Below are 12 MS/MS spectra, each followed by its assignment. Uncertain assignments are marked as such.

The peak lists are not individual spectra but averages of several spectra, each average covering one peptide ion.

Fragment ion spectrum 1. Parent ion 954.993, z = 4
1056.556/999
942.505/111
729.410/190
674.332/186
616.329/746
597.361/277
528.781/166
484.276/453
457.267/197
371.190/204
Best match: AIIDAILN[+0.9840]GSLDNAETFTLPMFN[+0.9840]LAIPTELPGVDTK
P(correct): 0.25
Also possible: AIIDAILN[+0.9840]GSLDN[+0.9840]AETFTLPMFNLAIPTELPGVDTK - 0.25; AIIDAILNGSLDN[+0.9840]AETFTLPMFN[+0.9840]LAIPTELPGVDTK - 0.05
Positional isomers that this scan does not fully resolve.
Matched peaks (first sequence): b5+ 484.276; y10++ 528.781; b6+ 597.361; y6+ 616.329; y7+ 729.410; y10+ 1056.556

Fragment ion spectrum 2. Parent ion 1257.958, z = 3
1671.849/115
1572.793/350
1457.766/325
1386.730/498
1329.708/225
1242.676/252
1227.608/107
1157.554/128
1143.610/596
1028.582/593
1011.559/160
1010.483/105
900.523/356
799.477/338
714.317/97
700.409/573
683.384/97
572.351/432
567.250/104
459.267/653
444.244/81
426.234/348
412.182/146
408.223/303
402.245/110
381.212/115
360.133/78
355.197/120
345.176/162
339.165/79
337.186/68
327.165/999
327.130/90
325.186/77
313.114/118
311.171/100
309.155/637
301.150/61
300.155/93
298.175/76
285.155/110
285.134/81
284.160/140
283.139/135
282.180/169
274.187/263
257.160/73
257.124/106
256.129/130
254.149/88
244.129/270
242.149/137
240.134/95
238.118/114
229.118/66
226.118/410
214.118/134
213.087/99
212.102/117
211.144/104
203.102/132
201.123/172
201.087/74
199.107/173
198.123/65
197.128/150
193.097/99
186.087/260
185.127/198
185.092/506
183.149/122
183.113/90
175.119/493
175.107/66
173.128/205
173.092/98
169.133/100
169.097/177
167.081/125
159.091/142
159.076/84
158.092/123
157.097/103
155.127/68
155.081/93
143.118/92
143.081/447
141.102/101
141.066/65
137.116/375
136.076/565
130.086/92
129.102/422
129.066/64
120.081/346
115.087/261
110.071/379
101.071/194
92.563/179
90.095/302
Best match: AATTVN[+0.9840]GGTVHFKGEVVN[+0.9840]AACAVDAGSVDQTVQLGQVR
P(correct): 0.99
Also possible: none close
Share of listed intensity explained: 63%; Bond coverage: 22 of 37; Protein match: Type-1 fimbrial protein, A chain (fimA, P04128)
Matched peaks: immonium Q 101.071; immonium H 110.071; a2+ 115.087; immonium F 120.081; int AG 129.066; int GT-H2O 141.066; b2+ 143.081; int AT-H2O 155.081; y1-NH3+ 158.092; int GT 159.076; int AT 173.092; int TV-CO 173.128; int TT-CO 175.107; y1+ 175.119; int TV-H2O 183.113; int TT-H2O 185.092; int GQ 186.087; int TV 201.123; int TT 203.102; b3-H2O+ 226.118; int EV 229.118; int QL 242.149; b3+ 244.129; y2-NH3+ 257.160; y2+ 274.187; int HF 285.134; int GQV 285.155; b4-H2O+ 327.165; b4+ 345.176; y3+ 402.245; b5-H2O+ 426.234; b5+ 444.244; y4+ 459.267; y5+ 572.351; y6-NH3+ 683.384; y6+ 700.409; y7+ 799.477; y8+ 900.523; b11+ 1010.483; y9-NH3+ 1011.559; y9+ 1028.582; y10+ 1143.610; b12+ 1157.554; y11+ 1242.676; y12+ 1329.708; y13+ 1386.730; y14+ 1457.766; y15+ 1572.793; y16+ 1671.849

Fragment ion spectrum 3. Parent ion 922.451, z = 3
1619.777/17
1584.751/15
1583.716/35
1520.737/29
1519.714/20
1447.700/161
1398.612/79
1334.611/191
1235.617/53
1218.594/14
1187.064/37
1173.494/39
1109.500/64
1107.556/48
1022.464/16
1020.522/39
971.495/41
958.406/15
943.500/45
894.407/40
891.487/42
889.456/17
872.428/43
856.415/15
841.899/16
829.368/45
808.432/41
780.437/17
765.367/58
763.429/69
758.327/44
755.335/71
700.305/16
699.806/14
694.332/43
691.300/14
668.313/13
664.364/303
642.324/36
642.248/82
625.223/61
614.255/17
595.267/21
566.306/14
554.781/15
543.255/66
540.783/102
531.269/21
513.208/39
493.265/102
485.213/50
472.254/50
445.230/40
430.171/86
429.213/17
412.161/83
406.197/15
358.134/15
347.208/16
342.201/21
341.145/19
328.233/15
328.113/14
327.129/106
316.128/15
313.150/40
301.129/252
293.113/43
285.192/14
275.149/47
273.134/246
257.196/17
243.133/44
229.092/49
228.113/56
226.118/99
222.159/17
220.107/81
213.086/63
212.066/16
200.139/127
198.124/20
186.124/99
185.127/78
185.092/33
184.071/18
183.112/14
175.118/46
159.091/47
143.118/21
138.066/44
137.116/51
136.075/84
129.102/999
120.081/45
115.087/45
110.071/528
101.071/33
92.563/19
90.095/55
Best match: AKKPDN[+0.9840]WEIVGKPQSQEAYGCM[+15.9949]LR
P(correct): 0.90
Also possible: none close
Share of listed intensity explained: 19%; Bond coverage: 11 of 23; Protein match: Glutamate/aspartate import solute-binding protein (gltI, P37902)
Matched peaks: immonium Q 101.071; immonium Y 136.075; immonium W 159.091; y1+ 175.118; b2-NH3+ 183.112; b2+ 200.139; b3+ 328.233; y5-CH4SO+ 531.269; y5+ 595.267; y12-NH3++ 691.300; y6-CH4SO+ 694.332; y12++ 699.806; y12++ 13C 700.305; y13-NH3++ 755.335; y6+ 758.327; y7-CH4SO+ 765.367; y7+ 829.368; y15++ 841.899; y8-CH4SO+ 894.407; y8+ 958.406; y9-CH4SO+ 1022.464; y10-CH4SO+ 1109.500; y10+ 1173.494; y12-CH4SO+ 1334.611; y12+ 1398.612; y14-CH4SO+ 1519.714; y14-CH4SO+ 13C 1520.737; y14+ 1583.716

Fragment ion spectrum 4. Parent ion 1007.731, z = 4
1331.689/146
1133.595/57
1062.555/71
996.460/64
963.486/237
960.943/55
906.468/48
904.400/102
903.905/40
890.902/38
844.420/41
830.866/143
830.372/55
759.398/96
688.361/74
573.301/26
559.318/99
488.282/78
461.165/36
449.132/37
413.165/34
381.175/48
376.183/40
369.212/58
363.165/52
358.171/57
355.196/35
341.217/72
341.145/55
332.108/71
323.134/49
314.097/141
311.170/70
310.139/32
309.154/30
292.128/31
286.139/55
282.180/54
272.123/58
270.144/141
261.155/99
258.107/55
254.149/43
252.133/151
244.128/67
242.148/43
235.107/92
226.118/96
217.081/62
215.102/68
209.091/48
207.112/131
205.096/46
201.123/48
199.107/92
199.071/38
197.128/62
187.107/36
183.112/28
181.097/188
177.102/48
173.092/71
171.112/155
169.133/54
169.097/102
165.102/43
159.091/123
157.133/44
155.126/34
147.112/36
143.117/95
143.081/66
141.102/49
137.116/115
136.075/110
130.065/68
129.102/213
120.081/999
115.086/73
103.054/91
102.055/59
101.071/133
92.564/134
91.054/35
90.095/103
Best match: AADNKKPVN[+0.9840]SWTCEDFLAVDESFQPTAVGFAEALNNK
P(correct): 0.45
Also possible: AADN[+0.9840]KKPVNSWTCEDFLAVDESFQPTAVGFAEALNNK - 0.40
Positional isomers that this scan does not fully resolve.
Protein match: Acid stress chaperone HdeA (hdeA, P0AES9)
Matched peaks (first sequence): immonium Q 101.071; immonium E 102.055; a2+ 115.086; immonium F 120.081; y1-H2O+ 129.102; b2+ 143.081; y1+ 147.112; immonium W 159.091; y2-NH3+ 244.128; int PTA-H2O 252.133; b3+ 258.107; y2+ 261.155; int PTA 270.144; int AEA 272.123; int AVD 286.139; int DES-H2O 314.097; int DES 332.108; y3-NH3+ 358.171; int SFQ 363.165; int PTAV 369.212; int DFL 376.183; int TCED 449.132; y4+ 488.282; y5+ 559.318; int PTAVGF 573.301; y6+ 688.361; y7+ 759.398; b15++ 830.866; b16++ 904.400; y8+ 906.468; b17++ 960.943; y9+ 963.486; b18++ 996.460; y10+ 1062.555; y11+ 1133.595; y13+ 1331.689

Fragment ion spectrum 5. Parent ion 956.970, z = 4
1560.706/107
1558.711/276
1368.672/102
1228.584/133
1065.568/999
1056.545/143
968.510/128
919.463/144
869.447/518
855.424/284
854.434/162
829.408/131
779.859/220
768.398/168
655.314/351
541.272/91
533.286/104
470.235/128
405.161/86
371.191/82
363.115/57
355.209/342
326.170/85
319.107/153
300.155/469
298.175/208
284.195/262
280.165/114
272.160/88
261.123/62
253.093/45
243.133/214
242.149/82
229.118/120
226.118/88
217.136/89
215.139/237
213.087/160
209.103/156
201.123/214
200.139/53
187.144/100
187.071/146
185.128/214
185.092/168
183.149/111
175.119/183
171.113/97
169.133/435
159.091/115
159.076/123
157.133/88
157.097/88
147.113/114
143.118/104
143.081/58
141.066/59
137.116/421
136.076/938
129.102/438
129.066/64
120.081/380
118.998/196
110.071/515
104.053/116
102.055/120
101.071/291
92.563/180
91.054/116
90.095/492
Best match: ADLASQCMLGVPSYDRPLVQGDTNDLPVTINADHAK
P(correct): 0.90
Also possible: none close
Share of listed intensity explained: 61%; Bond coverage: 13 of 35; Protein match: LPS-assembly protein LptD (lptD, P31554)
Matched peaks: immonium Q 101.071; immonium M 104.053; immonium H 110.071; y1-H2O+ 129.102; immonium Y 136.076; int LG-CO 143.118; y1+ 147.113; int GV 157.097; int LA-CO 157.133; a2+ 159.076; int LG 171.113; int PS 185.092; int LA 185.128; b2+ 187.071; int TI-CO 187.144; y2-H2O+ 200.139; y2-NH3+ 201.123; int HA 209.103; int TI 215.139; int DL 229.118; int DH 253.093; a3+ 272.160; int PVT-H2O 280.165; int PVT 298.175; b3+ 300.155; int SQC 319.107; int DLP 326.170; y3+ 355.209; int QCM 363.115; b4+ 371.191; int CMLG 405.161; y4+ 470.235; y10++ 533.286; y5+ 541.272; y6+ 655.314; y7+ 768.398; y8+ 869.447; y9+ 968.510; y10+ 1065.568; y25++ 1368.672

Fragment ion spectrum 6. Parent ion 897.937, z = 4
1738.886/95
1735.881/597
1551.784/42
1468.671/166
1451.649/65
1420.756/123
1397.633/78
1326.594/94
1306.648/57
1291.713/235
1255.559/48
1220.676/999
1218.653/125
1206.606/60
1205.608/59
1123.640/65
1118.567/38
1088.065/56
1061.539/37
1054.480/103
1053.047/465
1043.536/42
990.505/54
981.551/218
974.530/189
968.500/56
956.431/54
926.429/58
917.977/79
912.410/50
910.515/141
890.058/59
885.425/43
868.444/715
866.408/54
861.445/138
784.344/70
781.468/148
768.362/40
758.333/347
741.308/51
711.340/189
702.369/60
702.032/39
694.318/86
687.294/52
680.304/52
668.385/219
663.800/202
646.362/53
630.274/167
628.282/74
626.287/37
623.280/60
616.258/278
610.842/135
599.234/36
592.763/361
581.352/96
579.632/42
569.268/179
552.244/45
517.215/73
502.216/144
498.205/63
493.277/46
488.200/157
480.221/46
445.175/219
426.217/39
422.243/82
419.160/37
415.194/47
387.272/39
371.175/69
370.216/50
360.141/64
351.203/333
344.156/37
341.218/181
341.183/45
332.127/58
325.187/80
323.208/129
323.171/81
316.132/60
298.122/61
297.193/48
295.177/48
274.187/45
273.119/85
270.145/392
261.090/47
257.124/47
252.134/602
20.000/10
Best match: AAPMMQQPAQSN[+0.9840]AAAP[+15.9949]ATVPSMEAPAAAEISGHIVR
P(correct): 0.85
Also possible: AAPMMQQP[+15.9949]AQSN[+0.9840]AAAPATVPSMEAPAAAEISGHIVR - 0.10
Positional isomers that this scan does not fully resolve.
Share of listed intensity explained: 49%; Bond coverage: 20 of 35; Protein match: Biotin carboxyl carrier protein of acetyl-CoA carboxylase (accB, P0ABD8)
Matched peaks (first sequence): int QQ 257.124; int ME 261.090; y2+ 274.187; int PSM-H2O 298.122; int PSM 316.132; int MEA 332.127; int PMM 360.141; b4+ 371.175; y3+ 387.272; int SMEA 419.160; int PSME 445.175; int PMMQ 488.200; b5+ 502.216; y5+ 581.352; y12++ 610.842; int PMMQQ 616.258; b6+ 630.274; y13++ 646.362; y6+ 668.385; y14-NH3++ 702.369; b7-NH3+ 741.308; b7+ 758.333; y7+ 781.468; y17++ 868.444; y8+ 910.515; y18++ 917.977; b9+ 926.429; y19++ 968.500; y9+ 981.551; b10+ 1054.480; y12+ 1220.676; y13+ 1291.713; y14+ 1420.756; b15-H2O+ 1451.649; y15+ 1551.784; y17+ 1735.881

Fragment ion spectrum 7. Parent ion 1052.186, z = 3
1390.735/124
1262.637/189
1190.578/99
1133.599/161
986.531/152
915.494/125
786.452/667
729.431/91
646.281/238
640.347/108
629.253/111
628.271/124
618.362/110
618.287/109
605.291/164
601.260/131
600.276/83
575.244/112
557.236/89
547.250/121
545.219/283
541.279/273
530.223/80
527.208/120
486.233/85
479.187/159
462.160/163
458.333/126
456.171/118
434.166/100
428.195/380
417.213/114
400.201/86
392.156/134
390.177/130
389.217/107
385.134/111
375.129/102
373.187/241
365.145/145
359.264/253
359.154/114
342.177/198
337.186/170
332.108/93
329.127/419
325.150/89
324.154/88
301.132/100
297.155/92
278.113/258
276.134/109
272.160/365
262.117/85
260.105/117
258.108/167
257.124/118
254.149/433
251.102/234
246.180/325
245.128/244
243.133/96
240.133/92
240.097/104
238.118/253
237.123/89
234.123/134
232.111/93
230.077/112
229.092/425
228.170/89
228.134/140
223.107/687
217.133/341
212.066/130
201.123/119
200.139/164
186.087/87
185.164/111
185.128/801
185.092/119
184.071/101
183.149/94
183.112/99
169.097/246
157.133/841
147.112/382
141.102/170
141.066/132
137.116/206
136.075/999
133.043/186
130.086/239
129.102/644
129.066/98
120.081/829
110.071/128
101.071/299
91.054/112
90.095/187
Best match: ALSYNNIADTDAALECVKEFAEPAC[+57.0215]VIVK
P(correct): 0.90
Also possible: none close
Share of listed intensity explained: 53%; Bond coverage: 13 of 28; Protein match: Bifunctional purine biosynthesis protein PurH (purH, P15639)
Matched peaks: immonium F 120.081; y1-H2O+ 129.102; y1-NH3+ 130.086; immonium C(cam) 133.043; immonium Y 136.075; y1+ 147.112; a2+ 157.133; b2+ 185.128; y2-H2O+ 228.170; y2+ 246.180; b3-H2O+ 254.149; int DAA 258.108; b3+ 272.160; int PAC[+57.0215] 329.127; int DTD 332.108; int NNI 342.177; int TDAA 359.154; y3+ 359.264; int SYN 365.145; int C[+57.0215]VI 373.187; int YNN 392.156; b4-H2O+ 417.213; int PAC[+57.0215]V 428.195; y4+ 458.333; int SYNN 479.187; int PAC[+57.0215]VI 541.279; y5+ 618.362; int PAC[+57.0215]VIV 640.347; b6-NH3+ 646.281; y7+ 786.452; y8+ 915.494; y9+ 986.531; y10+ 1133.599; y11+ 1262.637; y12+ 1390.735

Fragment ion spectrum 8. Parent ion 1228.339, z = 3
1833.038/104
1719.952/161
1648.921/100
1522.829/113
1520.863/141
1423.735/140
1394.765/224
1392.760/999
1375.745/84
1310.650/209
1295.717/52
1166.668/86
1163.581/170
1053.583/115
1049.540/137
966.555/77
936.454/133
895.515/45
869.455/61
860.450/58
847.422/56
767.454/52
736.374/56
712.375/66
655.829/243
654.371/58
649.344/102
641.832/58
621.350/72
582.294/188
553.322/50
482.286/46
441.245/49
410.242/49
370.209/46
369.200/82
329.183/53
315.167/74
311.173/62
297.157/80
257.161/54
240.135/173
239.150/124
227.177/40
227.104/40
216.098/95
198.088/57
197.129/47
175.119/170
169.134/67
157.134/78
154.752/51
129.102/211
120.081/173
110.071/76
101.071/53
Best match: ALGAGAAHSEALNFIVNTILAQKPELSAQLTAIGHR
P(correct): 0.99
Also possible: none close
Share of listed intensity explained: 84%; Bond coverage: 26 of 35; Protein match: Acetate kinase (ackA, P0A6A3)
Matched peaks: immonium Q 101.071; immonium H 110.071; immonium F 120.081; a2+ 157.134; y1+ 175.119; int NT-H2O 198.088; int NT 216.098; int PE 227.104; int IL 227.177; int QK 257.161; int VNT-H2O 297.157; int NTI-H2O 311.173; int VNT 315.167; int NTI 329.183; y3+ 369.200; b5+ 370.209; b6+ 441.245; y4+ 482.286; y5+ 553.322; b13++ 582.294; a8+ 621.350; b8+ 649.344; y6+ 654.371; b14++ 655.829; b15++ 712.375; b9+ 736.374; y7+ 767.454; b18++ 869.455; y8+ 895.515; b11+ 936.454; y9+ 966.555; b12+ 1049.540; y10+ 1053.583; b13+ 1163.581; y11+ 1166.668; y12+ 1295.717; b14+ 1310.650; y13-NH3+ 1375.745; y13+ 1392.760; b28++ 1394.765; b15+ 1423.735; y14+ 1520.863; y15+ 1648.921; y16+ 1719.952; y17+ 1833.038

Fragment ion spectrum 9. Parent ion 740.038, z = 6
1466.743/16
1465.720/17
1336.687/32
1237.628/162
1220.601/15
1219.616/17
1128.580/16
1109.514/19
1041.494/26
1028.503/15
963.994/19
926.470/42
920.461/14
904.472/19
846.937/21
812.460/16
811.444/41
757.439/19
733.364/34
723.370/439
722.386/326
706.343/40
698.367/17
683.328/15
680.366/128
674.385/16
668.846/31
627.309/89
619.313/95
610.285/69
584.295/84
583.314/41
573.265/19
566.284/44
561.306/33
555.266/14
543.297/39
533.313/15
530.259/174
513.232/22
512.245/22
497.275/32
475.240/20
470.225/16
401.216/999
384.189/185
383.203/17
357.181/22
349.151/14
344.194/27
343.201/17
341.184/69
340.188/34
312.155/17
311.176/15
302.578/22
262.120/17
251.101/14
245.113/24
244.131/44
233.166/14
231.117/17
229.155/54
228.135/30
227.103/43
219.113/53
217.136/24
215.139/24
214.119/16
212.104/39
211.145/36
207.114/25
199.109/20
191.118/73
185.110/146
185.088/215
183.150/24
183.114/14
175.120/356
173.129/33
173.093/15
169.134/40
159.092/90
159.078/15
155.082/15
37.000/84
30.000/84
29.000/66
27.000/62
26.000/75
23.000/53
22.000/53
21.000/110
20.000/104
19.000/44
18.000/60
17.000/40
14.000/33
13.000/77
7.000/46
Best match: AFATGLPVFMVNTN[+0.9840]TWQTSLSLQSFNLEVPVDDHERIEK
P(correct): 0.40
Also possible: AFATGLPVFMVN[+0.9840]TNTWQTSLSLQSFNLEVPVDDHERIEK - 0.40
Positional isomers that this scan does not fully resolve.
Protein match: Phosphate acetyltransferase (pta, P0A9M8)
Matched peaks (first sequence): immonium W 159.092; a2+ 191.118; b2+ 219.113; int PVD 312.155; int ATGL 343.201; int PVF 344.194; int SFN 349.151; int NLE 357.181; int PVFM 475.240; y8-H2O++ 512.245; a6+ 533.313; b6-H2O+ 543.297; b6+ 561.306; y10++ 619.313; y11++ 668.846; y5+ 674.385; y18+++ 723.370; y12++ 733.364; b8+ 757.439; y6+ 811.444; y6+ 13C 812.460; y14++ 846.937; b9+ 904.472; y15++ 920.461; y7+ 926.470; y16++ 963.994; y8+ 1041.494; y10-H2O+ 1219.616; y10-NH3+ 1220.601; y10+ 1237.628; y11+ 1336.687; y12+ 1465.720; y12+ 13C 1466.743

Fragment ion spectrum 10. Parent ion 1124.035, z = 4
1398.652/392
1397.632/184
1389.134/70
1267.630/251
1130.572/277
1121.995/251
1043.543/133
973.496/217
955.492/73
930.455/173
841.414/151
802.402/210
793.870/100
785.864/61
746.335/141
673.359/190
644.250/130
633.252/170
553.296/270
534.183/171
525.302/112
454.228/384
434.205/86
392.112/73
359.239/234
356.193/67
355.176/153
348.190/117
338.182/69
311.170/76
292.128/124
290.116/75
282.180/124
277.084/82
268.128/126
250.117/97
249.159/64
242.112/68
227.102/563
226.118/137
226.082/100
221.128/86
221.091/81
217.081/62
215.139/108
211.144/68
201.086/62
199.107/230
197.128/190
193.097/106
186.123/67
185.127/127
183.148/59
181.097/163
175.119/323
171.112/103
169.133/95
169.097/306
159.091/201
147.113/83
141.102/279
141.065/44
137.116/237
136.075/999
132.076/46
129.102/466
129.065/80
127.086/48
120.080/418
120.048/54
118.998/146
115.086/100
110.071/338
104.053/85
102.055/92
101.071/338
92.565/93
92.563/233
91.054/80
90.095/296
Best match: AAM[+15.9949]EDVLKVQDQNQIPELNVYQCGTYQMHSLQEAQDIAR
P(correct): 0.90
Also possible: none close
Share of listed intensity explained: 45%; Bond coverage: 15 of 38; Protein match: S-ribosylhomocysteine lyase (luxS, P45578)
Matched peaks: immonium Q 101.071; immonium E 102.055; immonium M 104.053; immonium H 110.071; a2+ 115.086; immonium Y 136.075; y1+ 175.119; b3-CH4SO+ 226.118; b3+ 290.116; int HSL 338.182; int NQI 356.193; y3+ 359.239; int M[+15.9949]ED 392.112; int PELN 454.228; b5+ 534.183; int PELNV 553.296; b6+ 633.252; y6+ 673.359; b7+ 746.335; b14++ 793.870; y7+ 802.402; b15-H2O++ 841.414; y8+ 930.455; b9-H2O+ 955.492; b9+ 973.496; y9+ 1043.543; y10+ 1130.572; y11+ 1267.630; y24-NH3++ 1389.134; y24++ 1397.632

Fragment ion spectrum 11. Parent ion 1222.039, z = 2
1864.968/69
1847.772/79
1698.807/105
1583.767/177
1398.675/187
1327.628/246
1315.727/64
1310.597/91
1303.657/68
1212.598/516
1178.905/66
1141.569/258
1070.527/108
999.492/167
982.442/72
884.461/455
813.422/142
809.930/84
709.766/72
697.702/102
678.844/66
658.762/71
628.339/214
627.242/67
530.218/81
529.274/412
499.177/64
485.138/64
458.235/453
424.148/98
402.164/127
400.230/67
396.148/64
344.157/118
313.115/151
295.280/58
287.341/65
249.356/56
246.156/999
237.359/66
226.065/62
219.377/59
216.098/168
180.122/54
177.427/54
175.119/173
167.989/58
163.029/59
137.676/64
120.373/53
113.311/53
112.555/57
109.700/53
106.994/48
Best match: ADSGAQTNN[+0.9840]GQAN[+0.9840]AAADAGQVAPDAR
P(correct): 0.90
Also possible: ADSGAQTN[+0.9840]NGQAN[+0.9840]AAADAGQVAPDAR - 0.05
Positional isomers that this scan does not fully resolve.
Share of listed intensity explained: 72%; Bond coverage: 17 of 25; Protein match: Uncharacterized protein YbgS (ybgS, P0AAV6)
Matched peaks (first sequence): y1+ 175.119; int TN 216.098; y2+ 246.156; b4-H2O+ 313.115; y3-NH3+ 344.157; b5+ 402.164; y4+ 458.235; y5+ 529.274; b6+ 530.218; y6+ 628.339; y8+ 813.422; y9+ 884.461; y10-NH3+ 982.442; y10+ 999.492; y11+ 1070.527; y12+ 1141.569; y13+ 1212.598; y14-NH3+ 1310.597; y14+ 1327.628; y15+ 1398.675; y17+ 1583.767; y18+ 1698.807

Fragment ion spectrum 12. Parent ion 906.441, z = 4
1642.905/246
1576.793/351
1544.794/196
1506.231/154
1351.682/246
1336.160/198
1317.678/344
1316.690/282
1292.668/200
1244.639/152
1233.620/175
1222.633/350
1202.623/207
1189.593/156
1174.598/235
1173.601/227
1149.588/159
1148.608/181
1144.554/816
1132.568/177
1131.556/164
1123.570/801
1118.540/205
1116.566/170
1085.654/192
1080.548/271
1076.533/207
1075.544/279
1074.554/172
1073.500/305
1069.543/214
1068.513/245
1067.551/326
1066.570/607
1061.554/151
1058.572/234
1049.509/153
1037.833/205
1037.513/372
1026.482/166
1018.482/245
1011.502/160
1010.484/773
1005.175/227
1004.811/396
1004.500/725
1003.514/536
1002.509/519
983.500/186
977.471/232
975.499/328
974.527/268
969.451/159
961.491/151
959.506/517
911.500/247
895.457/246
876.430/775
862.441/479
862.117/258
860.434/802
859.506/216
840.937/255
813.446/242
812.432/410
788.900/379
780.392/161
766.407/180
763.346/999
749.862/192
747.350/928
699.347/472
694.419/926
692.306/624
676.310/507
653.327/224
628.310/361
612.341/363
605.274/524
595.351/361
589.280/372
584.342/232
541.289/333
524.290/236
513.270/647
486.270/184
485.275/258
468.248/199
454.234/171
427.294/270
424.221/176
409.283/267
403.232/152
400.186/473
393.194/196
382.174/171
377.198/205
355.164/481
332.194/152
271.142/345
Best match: AAGAELVGMEDLAEQIKKGEM[+15.9949]N[+0.9840]FDVVIASPDAMR
P(correct): 0.75
Also possible: AAGAELVGM[+15.9949]EDLAEQIKKGEMN[+0.9840]FDVVIASPDAMR - 0.10
Positional isomers that this scan does not fully resolve.
Matched peaks (first sequence): b4+ 271.142; y3+ 377.198; b5-H2O+ 382.174; b5+ 400.186; a6+ 485.275; b6+ 513.270; a7+ 584.342; y5+ 589.280; b7+ 612.341; y6+ 676.310; y7+ 747.350; y8+ 860.434; y9+ 959.506; y28+++ 1037.513; y28+++ 13C 1037.833; y10+ 1058.572; y19++ 1069.543; y11+ 1173.601; y11+ 13C 1174.598; y21-NH3++ 1189.593; y22++ 1233.620; y27++ 1506.231

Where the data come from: Species: Escherichia coli. Fragmentation used: HCD.